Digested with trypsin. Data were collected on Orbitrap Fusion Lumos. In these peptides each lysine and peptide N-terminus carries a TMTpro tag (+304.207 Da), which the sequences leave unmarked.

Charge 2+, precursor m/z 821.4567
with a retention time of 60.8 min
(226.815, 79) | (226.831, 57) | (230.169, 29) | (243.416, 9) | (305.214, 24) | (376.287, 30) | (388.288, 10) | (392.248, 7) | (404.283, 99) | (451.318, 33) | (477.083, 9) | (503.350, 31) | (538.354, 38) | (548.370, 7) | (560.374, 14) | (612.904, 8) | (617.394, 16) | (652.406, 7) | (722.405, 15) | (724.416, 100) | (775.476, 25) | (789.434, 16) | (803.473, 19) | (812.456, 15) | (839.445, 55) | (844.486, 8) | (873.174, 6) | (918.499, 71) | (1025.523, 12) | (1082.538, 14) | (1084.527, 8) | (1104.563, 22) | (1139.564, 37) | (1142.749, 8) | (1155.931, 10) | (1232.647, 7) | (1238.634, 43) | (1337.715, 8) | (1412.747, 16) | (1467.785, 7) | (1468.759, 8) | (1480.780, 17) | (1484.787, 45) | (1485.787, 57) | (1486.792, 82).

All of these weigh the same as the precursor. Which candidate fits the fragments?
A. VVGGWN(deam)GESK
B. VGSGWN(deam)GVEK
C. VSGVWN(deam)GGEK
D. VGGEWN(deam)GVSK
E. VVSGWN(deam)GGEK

A. Count of matched b and y ions: 15 for A, 3 for B, 3 for C, 5 for D and 5 for E.

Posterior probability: 99%
Peak assignments: {"724.416": "y4", "404.283": "b1", "918.499": "b6", "839.445": "y5", "1238.634": "y9", "538.354": "y2", "1139.564": "y8", "451.318": "y1", "503.350": "b2", "376.287": "a1", "775.476": "a5", "305.214": "intact tag", "1104.563": "b8", "803.473": "b5", "617.394": "b4", "812.456": "precursor-H2O++", "1082.538": "y7", "560.374": "b3", "1025.523": "y6"}